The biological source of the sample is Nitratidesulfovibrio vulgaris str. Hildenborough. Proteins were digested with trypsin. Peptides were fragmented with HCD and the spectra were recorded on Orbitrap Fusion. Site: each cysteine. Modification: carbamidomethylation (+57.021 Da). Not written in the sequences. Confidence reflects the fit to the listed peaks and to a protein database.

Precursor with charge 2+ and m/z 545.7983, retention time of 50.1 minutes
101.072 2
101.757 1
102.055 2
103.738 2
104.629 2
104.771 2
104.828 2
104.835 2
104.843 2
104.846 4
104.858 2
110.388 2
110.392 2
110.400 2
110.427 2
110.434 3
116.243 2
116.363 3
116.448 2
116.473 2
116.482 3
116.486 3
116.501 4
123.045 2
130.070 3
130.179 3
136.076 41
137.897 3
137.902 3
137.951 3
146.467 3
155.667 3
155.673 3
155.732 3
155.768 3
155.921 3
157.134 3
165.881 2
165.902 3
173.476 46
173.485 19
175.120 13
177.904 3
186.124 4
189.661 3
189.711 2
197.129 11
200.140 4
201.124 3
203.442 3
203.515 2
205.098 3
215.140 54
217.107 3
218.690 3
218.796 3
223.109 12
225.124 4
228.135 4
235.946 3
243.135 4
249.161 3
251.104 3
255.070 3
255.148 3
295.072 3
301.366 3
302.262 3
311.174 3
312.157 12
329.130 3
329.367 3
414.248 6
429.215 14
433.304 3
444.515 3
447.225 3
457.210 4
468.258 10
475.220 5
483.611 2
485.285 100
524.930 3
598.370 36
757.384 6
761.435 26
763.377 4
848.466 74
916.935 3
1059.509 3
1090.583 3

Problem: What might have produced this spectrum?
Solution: ELSYLPNVR 99%

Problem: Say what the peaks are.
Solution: 102.055 (a1), 136.076 (Imm-Y), 175.120 (y1), 201.124 (internal LS), 215.140 (a2), 223.109 (internal SY-CO), 225.124 (b2-H2O), 243.135 (b2), 251.104 (internal SY), 311.174 (internal PNV), 312.157 (b3-H2O), 468.258 (y4-NH3), 475.220 (b4-H2O), 485.285 (y4), 598.370 (y5), 761.435 (y6), 848.466 (y7)

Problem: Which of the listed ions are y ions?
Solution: y1, y4, y5, y6 and y7.